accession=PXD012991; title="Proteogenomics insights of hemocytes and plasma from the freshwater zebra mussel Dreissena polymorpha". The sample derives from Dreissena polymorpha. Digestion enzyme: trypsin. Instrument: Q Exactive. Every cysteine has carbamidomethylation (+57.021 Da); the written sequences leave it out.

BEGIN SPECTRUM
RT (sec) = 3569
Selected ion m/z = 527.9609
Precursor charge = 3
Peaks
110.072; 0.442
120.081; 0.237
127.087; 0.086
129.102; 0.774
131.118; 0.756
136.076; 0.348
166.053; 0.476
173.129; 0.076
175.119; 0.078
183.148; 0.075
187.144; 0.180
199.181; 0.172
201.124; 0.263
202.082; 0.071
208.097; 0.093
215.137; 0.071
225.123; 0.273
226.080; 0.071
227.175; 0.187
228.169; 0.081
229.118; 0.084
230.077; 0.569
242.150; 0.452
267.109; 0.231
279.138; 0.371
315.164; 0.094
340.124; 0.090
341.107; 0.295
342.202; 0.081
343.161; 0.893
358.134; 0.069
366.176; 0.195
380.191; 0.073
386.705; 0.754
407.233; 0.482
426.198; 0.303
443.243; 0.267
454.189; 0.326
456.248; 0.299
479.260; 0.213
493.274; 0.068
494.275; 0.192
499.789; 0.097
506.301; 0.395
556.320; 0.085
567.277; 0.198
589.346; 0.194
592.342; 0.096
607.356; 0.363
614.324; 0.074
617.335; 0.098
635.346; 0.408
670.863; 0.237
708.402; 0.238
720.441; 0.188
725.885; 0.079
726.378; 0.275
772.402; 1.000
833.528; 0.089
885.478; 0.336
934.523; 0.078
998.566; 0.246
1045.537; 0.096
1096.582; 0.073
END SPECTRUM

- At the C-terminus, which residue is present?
  Residue: methionine (M).

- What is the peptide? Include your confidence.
  IQNDILIHEVKLM(+15.99)
Posterior probability: 0.99

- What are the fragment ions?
  166.053 y1
279.138 y2
407.233 y3
506.301 y4
635.346 y5
772.402 y6
386.705 y6(2+)
885.478 y7
443.243 y7(2+)
998.566 y8
499.789 y8(2+)
556.320 y9(2+)
670.863 y11(2+)
242.150 b2
215.137 y2-64
617.335 y5-18
708.402 y6-64
725.885 y12-18(2+)
726.378 y12-17(2+)
225.123 b2-17
454.189 b4-17
567.277 b5-17
199.181 internal IL-28
201.124 internal DI-28
202.082 internal ND-28
227.175 internal IL
228.169 internal VK
229.118 internal DI
230.077 internal ND
267.109 internal HE
342.202 internal DIL
343.161 internal NDI
358.134 internal QND
366.176 internal HEV
380.191 internal IHE
456.248 internal NDIL
479.260 internal IHEV
493.274 internal LIHE
494.275 internal HEVK
110.072 imm. H